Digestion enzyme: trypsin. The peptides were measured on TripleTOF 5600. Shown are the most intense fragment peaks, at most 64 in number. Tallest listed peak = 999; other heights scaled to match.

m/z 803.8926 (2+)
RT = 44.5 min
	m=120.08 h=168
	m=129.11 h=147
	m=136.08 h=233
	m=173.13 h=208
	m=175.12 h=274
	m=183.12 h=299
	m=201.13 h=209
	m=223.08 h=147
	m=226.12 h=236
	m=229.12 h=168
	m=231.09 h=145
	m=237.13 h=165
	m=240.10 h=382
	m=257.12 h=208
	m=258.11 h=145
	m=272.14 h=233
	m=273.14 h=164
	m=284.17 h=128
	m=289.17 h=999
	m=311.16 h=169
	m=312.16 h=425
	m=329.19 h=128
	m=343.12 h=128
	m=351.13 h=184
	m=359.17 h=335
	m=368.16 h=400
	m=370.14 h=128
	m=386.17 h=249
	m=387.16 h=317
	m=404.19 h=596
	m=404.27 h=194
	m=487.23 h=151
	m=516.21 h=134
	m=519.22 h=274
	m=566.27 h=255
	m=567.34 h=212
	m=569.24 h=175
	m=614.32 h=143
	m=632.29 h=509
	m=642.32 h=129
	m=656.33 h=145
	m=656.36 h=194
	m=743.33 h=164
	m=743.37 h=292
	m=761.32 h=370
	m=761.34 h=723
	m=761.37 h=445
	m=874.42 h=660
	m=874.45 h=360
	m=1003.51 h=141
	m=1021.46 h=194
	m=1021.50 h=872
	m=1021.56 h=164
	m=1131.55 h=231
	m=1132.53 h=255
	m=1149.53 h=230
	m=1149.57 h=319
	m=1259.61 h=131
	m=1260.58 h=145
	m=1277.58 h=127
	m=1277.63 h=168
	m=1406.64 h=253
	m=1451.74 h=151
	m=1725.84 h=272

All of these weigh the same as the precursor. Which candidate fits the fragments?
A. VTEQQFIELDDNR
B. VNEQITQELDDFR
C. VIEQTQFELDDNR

A fits best.

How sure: secure
Ions assigned: 289.17 y2, 1021.50 y8, 761.34 y6, 874.42 y7, 404.19 y3, 632.29 y5, 312.16 b3-H2O, 368.16 int EQQ-H2O, 240.10 int EQ-H2O, 1149.57 y9, 387.16 y3-NH3, 519.22 y4, 1132.53 y9-NH3, 566.27 y9-H2O++, 1406.64 y11, 386.17 int EQQ, 272.14 y2-NH3, 1131.55 y9-H2O, 173.13 a2, 229.12 int LD, 120.08 imm. F, 1277.63 y10, 743.33 y6-H2O, 258.11 int EQ, 1260.58 y10-NH3, 1259.61 y10-H2O